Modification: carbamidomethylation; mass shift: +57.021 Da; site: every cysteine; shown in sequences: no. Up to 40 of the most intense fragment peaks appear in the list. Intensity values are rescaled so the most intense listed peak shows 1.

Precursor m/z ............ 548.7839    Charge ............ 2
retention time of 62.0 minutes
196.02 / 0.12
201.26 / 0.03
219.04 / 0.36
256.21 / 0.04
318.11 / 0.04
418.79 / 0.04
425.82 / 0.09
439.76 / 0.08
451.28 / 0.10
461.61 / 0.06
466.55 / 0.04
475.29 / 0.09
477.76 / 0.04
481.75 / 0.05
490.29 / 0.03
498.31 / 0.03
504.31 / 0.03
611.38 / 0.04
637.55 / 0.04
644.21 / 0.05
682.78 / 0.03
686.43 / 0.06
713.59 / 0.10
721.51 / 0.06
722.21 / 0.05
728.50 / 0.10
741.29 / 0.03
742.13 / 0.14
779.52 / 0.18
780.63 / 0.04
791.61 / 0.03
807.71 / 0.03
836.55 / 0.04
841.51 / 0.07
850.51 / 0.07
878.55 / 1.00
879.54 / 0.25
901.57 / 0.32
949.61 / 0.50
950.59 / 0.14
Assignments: 219.04 [y2 +AE], 318.11 [y3 +V], 504.31 [y5 +DA], 728.50 [y7 +SH], 841.51 [y8 +L], 477.76 [y9++ +L], 256.21 [b3 +AAL], 779.52 [b8], 878.55 [b9 +V], 439.76 [b9++], 949.61 [b10 +A], 475.29 [b10++], 201.26 [y2-H2O], 780.63 [b8 iso1], 879.54 [b9 iso1], 950.59 [b10 iso1]
Candidate: AALLSHDAVAE (prob. 99%)
Modifications: none; Chemical formula: C47H77N13O17; Calculated monoisotopic mass: 1095.5560 Da; Backbone bonds with an ion: 7 of 10; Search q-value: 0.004; Protein match: Probable acetyl-coenzyme A synthetase (SPCC191.02c, P78773); Residues: 544-554; Species: Schizosaccharomyces pombe; Observed mass: 1095.553 Da; Residues whose order the peaks leave open: S5-H6, D7-A8

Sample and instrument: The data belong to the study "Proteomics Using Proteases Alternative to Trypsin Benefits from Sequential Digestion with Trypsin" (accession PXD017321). Sample organism: Schizosaccharomyces pombe OY26. Sample details: strain: oy26; material: whole cell lysate; extract: in-gel digest with GluC. The digestion used Glu-C. Note that the data were acquired on LTQ Orbitrap Elite with CID fragmentation. The fragment scans are low resolution (about ±0.5 m/z).